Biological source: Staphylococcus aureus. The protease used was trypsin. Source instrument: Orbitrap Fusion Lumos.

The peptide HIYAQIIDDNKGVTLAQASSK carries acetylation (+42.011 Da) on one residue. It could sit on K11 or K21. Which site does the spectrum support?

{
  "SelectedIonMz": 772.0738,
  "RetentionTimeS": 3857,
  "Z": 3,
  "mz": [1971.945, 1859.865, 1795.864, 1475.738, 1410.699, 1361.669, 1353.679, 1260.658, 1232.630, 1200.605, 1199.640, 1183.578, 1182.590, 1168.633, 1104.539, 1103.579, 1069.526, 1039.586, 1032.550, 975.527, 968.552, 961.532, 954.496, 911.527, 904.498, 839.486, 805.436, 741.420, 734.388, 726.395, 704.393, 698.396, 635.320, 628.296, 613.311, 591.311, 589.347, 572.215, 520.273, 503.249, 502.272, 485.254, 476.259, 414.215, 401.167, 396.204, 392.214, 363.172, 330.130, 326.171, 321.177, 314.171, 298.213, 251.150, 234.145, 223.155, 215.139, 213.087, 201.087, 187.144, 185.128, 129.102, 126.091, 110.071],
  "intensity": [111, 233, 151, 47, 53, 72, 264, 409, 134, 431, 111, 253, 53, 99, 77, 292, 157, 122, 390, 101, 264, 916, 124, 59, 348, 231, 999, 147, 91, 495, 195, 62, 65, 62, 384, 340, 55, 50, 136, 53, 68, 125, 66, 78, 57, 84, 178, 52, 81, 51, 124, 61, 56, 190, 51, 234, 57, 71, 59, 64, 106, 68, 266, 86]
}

The site turns out to be K11: HIYAQIIDDNK[+42.0106]GVTLAQASSK. The signal assigned to y6 at 591.311, y8 at 805.436 and y10 at 961.532 is compatible with K11 and not with K21.

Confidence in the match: 0.90
Peak assignments: y2 = 234.15; y3 = 321.18; y4 = 392.21; y5 = 520.27; y6 = 591.31; y7 = 704.39; y8 = 805.44; y10 = 961.53; y14 = 1475.74; b2 = 251.15; b3 = 414.22; b4 = 485.25; b5 = 613.31; b6 = 726.40; b7 = 839.49; b8 = 954.50; b9 = 1069.53; b10 = 1183.58; b11 = 1353.68; b12 = 1410.70; y1-H2O = 129.10; y5-NH3 = 503.25; b3-H2O = 396.20; a2 = 223.16; a6 = 698.40; int LA = 185.13; int TL-CO = 187.14; int TL = 215.14; imm H = 110.07; imm K(ac)-NH3 = 126.09